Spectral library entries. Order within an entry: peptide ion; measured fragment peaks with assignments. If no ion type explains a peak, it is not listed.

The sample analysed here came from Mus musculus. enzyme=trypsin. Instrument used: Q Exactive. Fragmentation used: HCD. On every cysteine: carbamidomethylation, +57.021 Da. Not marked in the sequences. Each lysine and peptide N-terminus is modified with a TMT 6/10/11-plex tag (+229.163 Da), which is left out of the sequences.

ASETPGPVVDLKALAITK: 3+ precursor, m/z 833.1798
230.170 / 999 (whole tag), 273.212 / 65 (a1), 301.207 / 99 (b1), 376.276 / 356 (y1), 388.240 / 46 (b2), 477.324 / 158 (y2), 517.282 / 96 (b3), 565.299 / 51 (int PGPVVD),
590.336 / 45 (a4), 590.408 / 54 (y3), 618.330 / 173 (b4), 658.457 / 185 (y8++), 661.086 / 109 (y15+++), 661.445 / 91 (y4), 772.404 / 64 (b6), 826.985 / 60 (b12++),
845.566 / 55 (y6), 862.506 / 48 (b13++), 919.046 / 48 (b14++), 940.601 / 77 (y14++), 954.565 / 52 (b15++), 1182.621 / 78 (b10)
How sure: 0.99

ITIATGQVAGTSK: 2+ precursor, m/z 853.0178
101.072 / 16 (imm Q), 186.087 / 30 (int GQ), 187.144 / 13 (int TI-CO), 215.139 / 29 (int TI), 230.170 / 999 (whole tag), 287.135 / 32 (int TGQ), 315.259 / 261 (a1), 343.254 / 377 (b1),
376.276 / 176 (y1), 416.307 / 28 (a2), 426.292 / 61 (b2-H2O), 444.302 / 430 (b2), 463.308 / 160 (y2), 529.391 / 108 (a3), 539.376 / 80 (b3-H2O), 557.386 / 250 (b3),
564.356 / 84 (y3), 600.428 / 15 (a4), 621.378 / 254 (y4), 628.423 / 257 (b4), 692.414 / 283 (y5), 701.477 / 16 (a5), 729.471 / 114 (b5), 786.493 / 61 (b6),
791.484 / 122 (y6), 844.011 / 46 (precursor-H2O++), 886.556 / 47 (a7), 902.514 / 14 (y7-NH3), 914.551 / 164 (b7), 919.542 / 31 (y7), 976.564 / 105 (y8), 985.626 / 13 (a8),
1013.619 / 68 (b8), 1077.610 / 118 (y9), 1084.658 / 73 (b9), 1130.634 / 16 (y10-H2O), 1148.648 / 148 (y10), 1242.725 / 29 (b11), 1261.731 / 58 (y11), 1344.773 / 13 (y12-H2O),
1362.780 / 121 (y12)
How sure: 0.99

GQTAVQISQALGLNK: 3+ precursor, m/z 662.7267
101.071 / 190 (imm Q), 230.170 / 999 (whole tag), 287.135 / 69 (int SQA), 376.276 / 592 (y1), 473.292 / 55 (y2-NH3), 490.318 / 342 (y2), 516.298 / 137 (b3), 559.340 / 67 (a4),
587.335 / 650 (b4), 603.403 / 145 (y3), 658.407 / 77 (a5), 660.424 / 594 (y4), 686.403 / 474 (b5), 773.508 / 175 (y5), 786.466 / 57 (y13++), 814.462 / 725 (b6),
844.544 / 85 (y6), 927.546 / 130 (b7), 996.563 / 55 (b8-H2O), 1059.634 / 58 (y8)
How sure: 0.90

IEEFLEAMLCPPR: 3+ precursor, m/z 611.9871
102.055 / 291 (imm E), 104.053 / 191 (imm M), 120.081 / 663 (imm F), 133.043 / 63 (imm C(cam)), 175.119 / 308 (y1), 230.170 / 495 (whole tag), 243.134 / 134 (int LE), 255.145 / 159 (y2-NH3),
272.171 / 58 (y2), 315.259 / 59 (a1), 343.254 / 184 (b1), 352.198 / 310 (y3-NH3), 369.224 / 532 (y3), 472.297 / 236 (b2), 512.228 / 54 (y4-NH3), 529.255 / 620 (y4),
573.345 / 123 (a3), 601.339 / 898 (b3), 642.339 / 487 (y5), 720.412 / 234 (a4), 748.407 / 999 (b4), 773.378 / 260 (y6), 844.417 / 292 (y7), 861.490 / 415 (b5),
962.536 / 59 (a6), 973.456 / 228 (y8), 990.534 / 401 (b6), 1061.572 / 281 (b7)
How sure: 0.99